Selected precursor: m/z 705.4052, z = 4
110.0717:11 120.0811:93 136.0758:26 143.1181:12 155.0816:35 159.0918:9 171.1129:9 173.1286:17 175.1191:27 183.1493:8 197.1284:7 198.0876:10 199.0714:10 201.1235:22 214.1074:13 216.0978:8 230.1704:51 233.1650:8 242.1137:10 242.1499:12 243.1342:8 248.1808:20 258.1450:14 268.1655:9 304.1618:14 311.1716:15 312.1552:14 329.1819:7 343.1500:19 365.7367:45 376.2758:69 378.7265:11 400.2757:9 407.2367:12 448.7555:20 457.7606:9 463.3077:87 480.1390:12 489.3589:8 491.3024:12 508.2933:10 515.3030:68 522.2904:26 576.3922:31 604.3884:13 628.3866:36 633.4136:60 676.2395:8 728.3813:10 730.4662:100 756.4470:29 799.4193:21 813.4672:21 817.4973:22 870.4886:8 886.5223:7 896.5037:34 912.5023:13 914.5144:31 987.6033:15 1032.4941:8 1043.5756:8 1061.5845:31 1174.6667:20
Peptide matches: {"(+229.16)-GIDLQGTFIQSLESLGLSPGLSK(+229.16)": "99%"}
Molecular formula: C121[13C]8H214N28[15N]2O39
Monoisotopic mass: 2817.5894 Da
Explained intensity: 73%
Backbone bonds with an ion: 15 of 22
From protein: NAD(P)H-quinone oxidoreductase subunit 1 (ndhA, Q31NJ6)
Species: Synechococcus elongatus
Order not shown by the fragments: G1-I2, Q10-L15, G16-L17
Annotated peaks: 120.0811 (imm. F), 143.1181 (internal-LG-CO), 155.0816 (internal-PG), 171.1129 (internal-LG), 173.1286 (internal-SL-CO), 198.0876 (internal-QS-H2O), 201.1235 (internal-SL), 216.0978 (internal-QS), 230.1704 (cleaved tag), 242.1137 (internal-SPG), 242.1499 (internal-LQ), 243.1342 (internal-LE), 258.1450 (internal-SLG), 268.1655 (internal-PGL), 311.1716 (internal-IQS-H2O), 329.1819 (internal-IQS), 365.7367 (y5++), 376.2758 (y1), 400.2757 (b2), 463.3077 (y2), 515.3030 (b3), 576.3922 (y3), 628.3866 (b4), 633.4136 (y4), 730.4662 (y5), 756.4470 (b5), 813.4672 (b6), 817.4973 (y6), 886.5223 (a7), 896.5037 (b7-H2O), 914.5144 (b7), 987.6033 (y8), 1043.5756 (b8-H2O), 1061.5845 (b8), 1174.6667 (b9)

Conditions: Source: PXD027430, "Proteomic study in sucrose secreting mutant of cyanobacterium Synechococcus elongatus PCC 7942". The analysed material came from Synechococcus elongatus PCC 7942 = FACHB-805. Conditions of this sample: strain: PCC 7942. The proteins underwent trypsin digestion. What were the spectra measured on? Q Exactive HF.